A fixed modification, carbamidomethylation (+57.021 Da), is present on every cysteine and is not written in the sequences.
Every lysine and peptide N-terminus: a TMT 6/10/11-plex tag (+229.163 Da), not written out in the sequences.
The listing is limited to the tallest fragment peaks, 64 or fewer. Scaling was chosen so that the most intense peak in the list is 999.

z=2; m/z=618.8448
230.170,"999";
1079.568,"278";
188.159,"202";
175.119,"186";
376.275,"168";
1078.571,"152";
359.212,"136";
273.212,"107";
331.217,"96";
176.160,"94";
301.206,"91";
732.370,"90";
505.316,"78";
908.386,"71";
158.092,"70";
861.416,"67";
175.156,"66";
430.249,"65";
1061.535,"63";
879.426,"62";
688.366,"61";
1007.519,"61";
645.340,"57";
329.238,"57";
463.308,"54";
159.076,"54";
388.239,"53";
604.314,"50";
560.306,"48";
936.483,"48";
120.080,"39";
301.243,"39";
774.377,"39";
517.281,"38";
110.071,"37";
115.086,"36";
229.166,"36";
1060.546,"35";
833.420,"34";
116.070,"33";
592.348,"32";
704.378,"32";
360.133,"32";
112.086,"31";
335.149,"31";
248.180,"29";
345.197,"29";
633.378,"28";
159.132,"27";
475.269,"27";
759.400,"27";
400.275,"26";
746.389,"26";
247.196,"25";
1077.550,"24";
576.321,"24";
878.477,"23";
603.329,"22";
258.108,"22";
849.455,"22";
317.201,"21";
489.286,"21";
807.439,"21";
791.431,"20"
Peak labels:
y1 +K	376.275
y2 +S	463.308
y3 +E	592.348
y5 +SQ	807.439
y6 +A	878.477
b1 +E	359.212
b2 +A	430.249
b3 +S	517.281
b4 +Q	645.340
b5 +E	774.377
b6 +S	861.416
a1	331.217
a3	489.286
a5	746.389
a6	833.420
whole tag	230.170
Interpretation: EASQESK
Estimated confidence: 0.99
Molecular formula: C46[13C]8H91N11[15N]2O19; Calculated mass: 1235.6763 Da; Mass error: -1.0 ppm; Backbone bonds with an ion: 6 of 6; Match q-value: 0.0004; Protein: Neuropilin-2 (NRP2, O60462); Species: Homo sapiens; Neutral mass: 1235.675 Da; Residues whose order the peaks leave open: none
Probably mixed in: VACQASSER (2+, m/z 618.81): y1 175.119, b2 400.275, b3 560.306, b4 688.366, b5 759.400, y8 908.386

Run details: The sample under study is from Homo sapiens. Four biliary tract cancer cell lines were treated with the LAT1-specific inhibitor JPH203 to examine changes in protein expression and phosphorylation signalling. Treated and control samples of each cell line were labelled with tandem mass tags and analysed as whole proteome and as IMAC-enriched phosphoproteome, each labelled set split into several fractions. Recorded for this sample: strain: KKU-213; material: biliary tract cancer cells; extract: whole proteome. Cleaved with trypsin. Mass spectrometer: Q Exactive.